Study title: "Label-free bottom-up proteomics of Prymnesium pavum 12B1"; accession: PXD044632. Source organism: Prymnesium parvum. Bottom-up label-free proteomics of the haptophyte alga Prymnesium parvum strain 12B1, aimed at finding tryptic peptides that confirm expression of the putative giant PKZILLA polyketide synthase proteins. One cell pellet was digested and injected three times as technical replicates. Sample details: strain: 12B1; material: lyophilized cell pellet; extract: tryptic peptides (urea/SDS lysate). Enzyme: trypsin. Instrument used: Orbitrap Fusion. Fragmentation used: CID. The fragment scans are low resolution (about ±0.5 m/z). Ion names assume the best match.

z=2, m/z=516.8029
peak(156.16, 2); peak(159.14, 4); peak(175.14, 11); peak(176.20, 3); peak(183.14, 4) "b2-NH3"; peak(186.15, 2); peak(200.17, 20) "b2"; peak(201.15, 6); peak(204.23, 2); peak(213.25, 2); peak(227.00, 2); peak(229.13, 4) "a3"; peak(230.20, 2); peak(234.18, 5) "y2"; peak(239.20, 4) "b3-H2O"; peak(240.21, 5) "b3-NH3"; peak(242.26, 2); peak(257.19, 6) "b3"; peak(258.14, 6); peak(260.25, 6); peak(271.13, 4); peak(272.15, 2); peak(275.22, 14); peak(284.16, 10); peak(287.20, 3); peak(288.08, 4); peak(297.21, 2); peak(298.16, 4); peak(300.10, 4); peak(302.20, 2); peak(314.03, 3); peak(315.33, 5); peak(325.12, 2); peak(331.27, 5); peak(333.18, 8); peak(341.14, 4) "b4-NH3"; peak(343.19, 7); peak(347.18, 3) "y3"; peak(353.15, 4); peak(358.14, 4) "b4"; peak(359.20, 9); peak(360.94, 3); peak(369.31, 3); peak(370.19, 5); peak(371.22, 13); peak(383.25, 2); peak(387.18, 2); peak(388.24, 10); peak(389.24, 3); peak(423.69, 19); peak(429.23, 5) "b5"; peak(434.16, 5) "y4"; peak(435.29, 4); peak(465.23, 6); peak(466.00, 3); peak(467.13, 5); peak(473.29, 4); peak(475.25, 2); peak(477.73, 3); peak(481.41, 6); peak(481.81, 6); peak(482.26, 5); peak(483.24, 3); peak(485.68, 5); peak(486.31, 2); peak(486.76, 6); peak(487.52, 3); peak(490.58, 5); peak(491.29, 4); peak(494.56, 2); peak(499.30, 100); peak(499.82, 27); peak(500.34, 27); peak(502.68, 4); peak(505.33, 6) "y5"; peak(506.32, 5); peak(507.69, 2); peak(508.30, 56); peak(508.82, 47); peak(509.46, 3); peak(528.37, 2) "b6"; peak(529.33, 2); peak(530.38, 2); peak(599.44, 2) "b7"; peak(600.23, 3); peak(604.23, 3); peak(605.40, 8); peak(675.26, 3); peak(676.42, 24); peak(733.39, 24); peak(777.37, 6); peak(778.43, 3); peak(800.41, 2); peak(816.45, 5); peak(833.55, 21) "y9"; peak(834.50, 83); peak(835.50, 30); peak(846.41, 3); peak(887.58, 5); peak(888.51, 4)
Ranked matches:
1) AKGTAVASLSK, 99%
Error: -6.1 ppm
Share of listed intensity explained: 12%
Species: Prymnesium parvum
Observed mass: 1031.591 Da
Stretches of unproven order: A1-K2, S10-K11